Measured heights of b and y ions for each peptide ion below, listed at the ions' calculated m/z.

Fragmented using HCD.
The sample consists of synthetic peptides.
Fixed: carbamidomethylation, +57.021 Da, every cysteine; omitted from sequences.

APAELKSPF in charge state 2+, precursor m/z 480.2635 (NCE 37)
263.14 <100> "y2", 169.10 <67> "b2", 350.17 <33> "y3", 444.74 <33> "y8 2+", 478.27 <15> "y4",
791.43 <12> "y7", 369.18 <10> "b4", 240.13 <9> "b3", 591.35 <9> "y5", 166.09 <7> "y1",
720.39 <7> "y6", 482.26 <3> "b5", 697.39 <3> "b7", 610.36 <1> "b6"

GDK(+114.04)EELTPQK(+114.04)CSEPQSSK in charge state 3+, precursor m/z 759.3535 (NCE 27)
695.33 <100> "y11 2+", 745.85 <28> "y12 2+", 887.41 <24> "b7", 922.39 <23> "y8", 546.29 <22> "y5",
762.36 <12> "y7", 582.77 <10> "y9 2+", 786.36 <10> "b6", 866.91 <10> "y14 2+", 415.19 <9> "b3",
931.43 <9> "y15 2+", 802.39 <7> "y13 2+", 1164.53 <7> "y9", 321.18 <5> "y3", 544.24 <5> "b4",
673.28 <5> "b5", 1389.64 <5> "y11", 675.33 <4> "y6", 234.14 <3> "y2", 865.89 <3> "b13 2+",
1052.50 <3> "y16 2+", 1112.52 <3> "b9", 147.11 <2> "y1", 646.80 <2> "y10 2+", 757.85 <2> "b11 2+",
461.70 <1> "y8 2+"

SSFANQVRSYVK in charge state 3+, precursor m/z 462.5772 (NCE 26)
606.33 <100> "y10 2+", 532.80 <62> "y9 2+", 649.85 <21> "y11 2+", 497.28 <19> "y8 2+", 175.07 <15> "b2",
147.11 <6> "y1", 496.28 <4> "y4", 246.18 <2> "y2", 652.38 <2> "y5", 751.45 <2> "y6",
993.55 <2> "y8", 376.23 <1> "y6 2+", 440.26 <1> "y7 2+"

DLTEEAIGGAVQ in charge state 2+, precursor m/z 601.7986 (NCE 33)
147.08 <100> "y1", 246.14 <22> "y2", 229.12 <14> "b2", 659.29 <12> "b6", 330.17 <5> "b3",
588.25 <5> "b5", 886.42 <3> "b9", 459.21 <2> "b4", 544.31 <2> "y6", 957.45 <2> "b10",
317.18 <1> "y3", 374.20 <1> "y4", 829.39 <1> "b8"

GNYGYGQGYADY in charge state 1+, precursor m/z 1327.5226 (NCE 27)
773.31 <100> "y7", 740.30 <67> "b7", 555.22 <57> "b5", 716.29 <56> "y6", 960.38 <55> "b9",
797.32 <49> "b8", 936.37 <44> "y8", 993.39 <43> "y9", 392.16 <42> "b4", 1156.46 <40> "y10",
612.24 <35> "b6", 588.23 <33> "y5", 1031.42 <31> "b10", 1146.45 <28> "b11", 335.14 <25> "b3",
297.11 <22> "y2", 368.15 <17> "y3", 531.21 <17> "y4", 182.08 <8> "y1", 172.07 <6> "b2"

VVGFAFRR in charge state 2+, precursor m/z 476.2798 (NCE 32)
753.42 <100> "y6", 426.75 <99> "y7 2+", 175.12 <81> "y1", 199.14 <51> "b2", 377.21 <51> "y6 2+",
256.17 <25> "b3", 777.44 <21> "b7", 549.33 <19> "y4", 696.39 <14> "y5", 852.48 <14> "y7",
348.70 <12> "y5 2+", 478.29 <10> "y3", 275.17 <5> "y4 2+", 331.22 <4> "y2", 403.23 <4> "b4",
474.27 <3> "b5", 621.34 <3> "b6"